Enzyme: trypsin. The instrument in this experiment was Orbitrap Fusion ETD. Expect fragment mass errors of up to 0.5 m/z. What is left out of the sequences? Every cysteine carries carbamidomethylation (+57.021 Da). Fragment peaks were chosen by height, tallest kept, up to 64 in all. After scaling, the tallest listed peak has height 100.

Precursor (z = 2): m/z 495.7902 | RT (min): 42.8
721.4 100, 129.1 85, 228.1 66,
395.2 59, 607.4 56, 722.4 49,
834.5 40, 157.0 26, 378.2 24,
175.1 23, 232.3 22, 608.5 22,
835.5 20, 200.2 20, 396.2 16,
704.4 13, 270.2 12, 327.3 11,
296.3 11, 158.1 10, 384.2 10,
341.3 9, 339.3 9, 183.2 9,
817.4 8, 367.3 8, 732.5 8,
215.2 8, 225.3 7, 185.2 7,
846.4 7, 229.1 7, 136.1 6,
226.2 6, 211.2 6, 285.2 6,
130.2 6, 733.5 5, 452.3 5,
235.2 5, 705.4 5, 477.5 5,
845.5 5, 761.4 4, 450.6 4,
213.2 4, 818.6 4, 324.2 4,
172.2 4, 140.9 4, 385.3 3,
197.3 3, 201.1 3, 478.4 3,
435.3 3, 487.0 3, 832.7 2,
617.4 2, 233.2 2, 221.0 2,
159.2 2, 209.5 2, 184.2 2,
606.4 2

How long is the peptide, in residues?
Its length is 9 residues.

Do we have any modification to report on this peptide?
No modifications to list.

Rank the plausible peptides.
GVINIVYGR (99%)

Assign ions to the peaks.
| m/z | ion |
|---|---|
| 129.1 | a(2) |
| 136.1 | immonium Y |
| 157.0 | b(2) |
| 175.1 | y(1) |
| 215.2 | y(2)-NH3 |
| 232.3 | y(2) |
| 270.2 | b(3) |
| 367.3 | b(4)-NH3 |
| 378.2 | y(3)-NH3 |
| 384.2 | b(4) |
| 385.3 | b(4) M+1 |
| 395.2 | y(3) |
| 396.2 | y(3) M+1 |
| 607.4 | y(5) |
| 608.5 | y(5) M+1 |
| 704.4 | y(6)-NH3 |
| 705.4 | y(6)-NH3 M+1 |
| 721.4 | y(6) |
| 722.4 | y(6) M+1 |
| 817.4 | y(7)-NH3 |
| 818.6 | y(7)-NH3 M+1 |
| 834.5 | y(7) |
| 835.5 | y(7) M+1 |

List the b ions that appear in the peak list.
b2, b3 and b4.

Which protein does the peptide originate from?
Aldehyde dehydrogenase (NU08_0214, A0A444W4F7, Flavobacterium anhuiense), residues 219 to 227 (other genes whose proteins hold it: 1).

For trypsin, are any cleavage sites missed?
Zero missed sites.